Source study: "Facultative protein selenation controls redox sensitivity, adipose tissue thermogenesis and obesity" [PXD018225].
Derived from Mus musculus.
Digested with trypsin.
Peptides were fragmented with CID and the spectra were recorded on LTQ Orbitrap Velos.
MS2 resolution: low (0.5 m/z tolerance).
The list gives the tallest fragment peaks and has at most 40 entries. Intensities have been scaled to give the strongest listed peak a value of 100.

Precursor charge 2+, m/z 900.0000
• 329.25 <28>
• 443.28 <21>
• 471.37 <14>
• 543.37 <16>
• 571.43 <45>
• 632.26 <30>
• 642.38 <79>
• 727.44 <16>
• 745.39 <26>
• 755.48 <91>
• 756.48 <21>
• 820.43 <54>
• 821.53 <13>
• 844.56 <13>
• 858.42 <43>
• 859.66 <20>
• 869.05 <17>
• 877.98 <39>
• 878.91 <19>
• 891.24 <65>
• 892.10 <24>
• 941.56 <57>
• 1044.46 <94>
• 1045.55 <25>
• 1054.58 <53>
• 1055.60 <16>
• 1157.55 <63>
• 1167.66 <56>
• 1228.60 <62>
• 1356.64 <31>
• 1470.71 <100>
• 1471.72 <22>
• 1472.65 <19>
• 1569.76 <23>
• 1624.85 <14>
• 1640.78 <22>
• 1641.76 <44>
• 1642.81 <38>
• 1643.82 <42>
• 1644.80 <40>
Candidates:
1. [TMT6plex]-VNQAIWLLC[Nethylmaleimide]TGAR (prob. 99%)
Modifications: a TMT 6/10/11-plex tag on the N-terminus and N-ethylmaleimide on C9
Calculated monoisotopic mass: 1797.9763 Da
Neutral mass: 1797.985 Da
Interpreted peaks: 1470.71: y12, 1044.46: y8, 755.48: b5, 642.38: b4, 891.24: p-H2O++, 1157.55: y9, 1228.60: y10, 941.56: b6, 1167.66: b8, 1054.58: b7, 571.43: b3, 858.42: y7, 1356.64: y11, 632.26: y5, 329.25: b1, 745.39: y6, 1045.55: y8 iso1, 1471.72: y12 iso1, 443.28: b2, 756.48: b5 iso1, 543.37: a3, 1055.60: b7 iso1, 727.44: a5, 1624.85: b12